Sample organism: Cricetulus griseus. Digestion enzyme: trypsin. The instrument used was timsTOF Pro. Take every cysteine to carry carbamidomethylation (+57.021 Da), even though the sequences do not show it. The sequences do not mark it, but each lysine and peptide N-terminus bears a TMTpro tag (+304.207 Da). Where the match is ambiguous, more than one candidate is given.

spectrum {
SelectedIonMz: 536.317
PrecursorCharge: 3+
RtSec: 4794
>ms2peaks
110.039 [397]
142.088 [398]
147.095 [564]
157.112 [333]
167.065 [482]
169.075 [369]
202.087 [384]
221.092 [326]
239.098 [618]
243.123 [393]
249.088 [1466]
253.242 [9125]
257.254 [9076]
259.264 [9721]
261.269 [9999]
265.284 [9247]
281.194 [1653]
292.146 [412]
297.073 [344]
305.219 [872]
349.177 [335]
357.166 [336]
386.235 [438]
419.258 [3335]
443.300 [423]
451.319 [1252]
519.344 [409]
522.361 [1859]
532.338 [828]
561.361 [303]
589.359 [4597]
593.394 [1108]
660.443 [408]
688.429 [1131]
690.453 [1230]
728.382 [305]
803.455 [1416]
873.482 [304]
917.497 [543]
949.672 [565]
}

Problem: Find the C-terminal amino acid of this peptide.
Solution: Lysine, symbol K.

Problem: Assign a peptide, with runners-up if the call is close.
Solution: NIGVDNPAAK (near certain, 99%)

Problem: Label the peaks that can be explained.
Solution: 419.26 [b1], 451.32 [y1], 522.36 [y2], 532.34 [b2], 561.36 [a3], 589.36 [b3], 593.39 [y3], 688.43 [b4], 690.45 [y4], 803.46 [b5], 917.50 [b6]

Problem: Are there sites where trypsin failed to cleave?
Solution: No.

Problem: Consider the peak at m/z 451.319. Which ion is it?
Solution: The peak at m/z 451.319 is the ion y1, which here means the last residue (K), charge 1+.

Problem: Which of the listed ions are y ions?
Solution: y1, y2, y3 and y4.